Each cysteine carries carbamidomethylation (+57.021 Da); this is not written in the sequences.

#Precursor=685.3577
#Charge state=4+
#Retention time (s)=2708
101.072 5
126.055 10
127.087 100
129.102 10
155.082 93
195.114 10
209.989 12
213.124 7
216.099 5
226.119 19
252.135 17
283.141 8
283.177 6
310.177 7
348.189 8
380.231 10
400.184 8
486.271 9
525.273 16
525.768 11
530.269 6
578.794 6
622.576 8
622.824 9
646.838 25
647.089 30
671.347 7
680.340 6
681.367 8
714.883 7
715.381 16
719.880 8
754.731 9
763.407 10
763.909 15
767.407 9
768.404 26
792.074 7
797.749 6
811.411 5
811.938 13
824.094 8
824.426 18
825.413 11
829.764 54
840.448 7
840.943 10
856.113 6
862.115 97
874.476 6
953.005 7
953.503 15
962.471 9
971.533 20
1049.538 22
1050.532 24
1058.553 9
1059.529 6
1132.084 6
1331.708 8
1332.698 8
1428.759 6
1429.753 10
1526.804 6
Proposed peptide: GPPPQGGN[Deamidated]KPQGPPPPGKPQGPPPQGGSK
Match confidence: toss-up
Alternatives: GPPPQGGNKPQ[Deamidated]GPPPPGKPQGPPPQGGSK - long shot; GPPPQ[Deamidated]GGNKPQGPPPPGKPQGPPPQGGSK - long shot
Positional isomers that this scan does not fully resolve.
Species: Homo sapiens
Precursor neutral mass: 2737.402 Da
Annotation (first sequence): {"y4": 348.19, "y8": 767.41, "y9": 824.43, "y11": 1049.54, "y11^2": 525.27, "y14": 1331.71, "y15": 1428.76, "y15^2": 714.88, "y16^2": 763.41, "y17^2": 811.94, "y18^2": 840.45, "y20^2": 953.01, "y24^3": 754.73, "y26^3": 829.76, "y26^4": 622.58, "y27^3": 862.12, "y27^4": 646.84, "b2": 155.08, "b3": 252.14, "b11": 1059.53, "b11^2": 530.27, "b24^2": 1132.08, "b25^3": 797.75, "y1-H2O": 129.10, "a2": 127.09, "internal PP": 195.11, "internal PQ": 226.12, "internal PQG": 283.14, "internal PGK": 283.18, "internal PPGK": 380.23, "imm Q": 101.07, "y26^4 13C": 622.82, "y27^4 13C": 647.09, "y16^2 13C": 763.91, "y18^2 13C": 840.94, "y20^2 13C": 953.50, "y15 13C": 1429.75}

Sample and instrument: This one is from Homo sapiens. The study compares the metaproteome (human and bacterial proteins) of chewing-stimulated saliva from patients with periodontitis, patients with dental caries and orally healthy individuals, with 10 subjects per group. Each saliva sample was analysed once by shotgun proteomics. MS/MS fragmentation: HCD.